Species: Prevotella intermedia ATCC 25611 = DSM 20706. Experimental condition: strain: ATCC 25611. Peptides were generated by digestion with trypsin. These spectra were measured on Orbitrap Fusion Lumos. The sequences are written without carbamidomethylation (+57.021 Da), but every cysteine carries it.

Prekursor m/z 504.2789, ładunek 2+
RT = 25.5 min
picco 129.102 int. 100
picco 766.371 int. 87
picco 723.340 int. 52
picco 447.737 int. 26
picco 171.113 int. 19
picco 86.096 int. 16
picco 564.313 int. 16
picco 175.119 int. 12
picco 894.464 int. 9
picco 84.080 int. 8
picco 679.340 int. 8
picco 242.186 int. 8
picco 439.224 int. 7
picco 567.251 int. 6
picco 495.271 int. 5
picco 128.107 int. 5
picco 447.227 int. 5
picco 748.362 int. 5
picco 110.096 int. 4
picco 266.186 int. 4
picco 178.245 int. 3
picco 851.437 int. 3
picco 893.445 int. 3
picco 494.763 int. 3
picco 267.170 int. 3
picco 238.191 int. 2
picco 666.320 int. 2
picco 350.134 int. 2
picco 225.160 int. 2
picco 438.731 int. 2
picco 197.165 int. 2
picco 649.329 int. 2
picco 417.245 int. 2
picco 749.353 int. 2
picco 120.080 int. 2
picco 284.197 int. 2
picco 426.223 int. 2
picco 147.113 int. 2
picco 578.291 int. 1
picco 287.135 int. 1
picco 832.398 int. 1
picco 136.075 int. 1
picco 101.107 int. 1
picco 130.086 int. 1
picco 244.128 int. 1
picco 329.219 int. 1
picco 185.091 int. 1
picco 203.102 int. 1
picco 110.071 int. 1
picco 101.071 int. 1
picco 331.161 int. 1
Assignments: {"y1+": 175.12, "y3+": 417.25, "y4+": 564.31, "y5+": 679.34, "y6+": 766.37, "y7+": 894.46, "y7++": 447.74, "b2+": 242.19, "b3+": 329.22, "y2-NH3+": 287.14, "y6-H2O+": 748.36, "y7-H2O++": 438.73, "y7-NH3++": 439.22, "b2-NH3+": 225.16, "precursor-H2O++": 495.27, "internal KSD": 331.16, "internal SDF": 350.13, "Imm-K-NH3": 84.08, "Imm-L/I": 86.10, "Imm-K": 101.11, "Imm-F": 120.08}
Likeliest peptide: IKSDFIER (confident, 99%)
Chemical formula: C45H74N12O14
Precursor mass error: -1.5 ppm
Matched intensity: 49%
Backbone bonds with an ion: 6 of 7
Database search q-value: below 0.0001
Species: Prevotella intermedia
Neutral mass: 1006.543 Da